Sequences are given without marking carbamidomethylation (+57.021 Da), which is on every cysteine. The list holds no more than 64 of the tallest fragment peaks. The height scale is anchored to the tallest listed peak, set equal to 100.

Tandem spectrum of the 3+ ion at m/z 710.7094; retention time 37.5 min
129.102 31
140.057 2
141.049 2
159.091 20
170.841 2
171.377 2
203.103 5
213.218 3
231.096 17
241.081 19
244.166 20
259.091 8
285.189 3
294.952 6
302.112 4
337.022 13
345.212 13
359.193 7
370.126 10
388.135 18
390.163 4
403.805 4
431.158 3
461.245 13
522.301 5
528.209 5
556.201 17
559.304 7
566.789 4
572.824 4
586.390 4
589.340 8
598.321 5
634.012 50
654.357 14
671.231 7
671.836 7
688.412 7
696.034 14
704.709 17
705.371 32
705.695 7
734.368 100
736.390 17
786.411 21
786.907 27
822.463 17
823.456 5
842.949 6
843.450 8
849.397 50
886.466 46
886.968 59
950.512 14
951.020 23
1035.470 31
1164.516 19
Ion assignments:
mz,ion
461.245,y4
589.340,y5
688.412,y6
522.301,y9^2
572.824,y10^2
654.357,y11^2
786.411,y13^2
842.949,y14^2
886.466,y15^2
950.512,y16^2
634.012,y16^3
231.096,b2
359.193,b3
559.304,b5
203.103,a2
704.709,precursor-H2O^3
786.907,y13^2 iso1
843.450,y14^2 iso1
886.968,y15^2 iso1
951.020,y16^2 iso1
Sequences that fit: {"TEKSLTYYTNLQVKTGQR": 0.99}
Modified residues: none
Error: -2.5 ppm
Explained intensity: 40%
Backbone bonds with an ion: 10 of 17
Neutral mass: 2129.106 Da
Stretches of unproven order: T1-E2, T6-Y7, N10-Q12, T15-R18

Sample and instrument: Derived from Homo sapiens. Protease for the digest: trypsin. How were the ions fragmented? By HCD.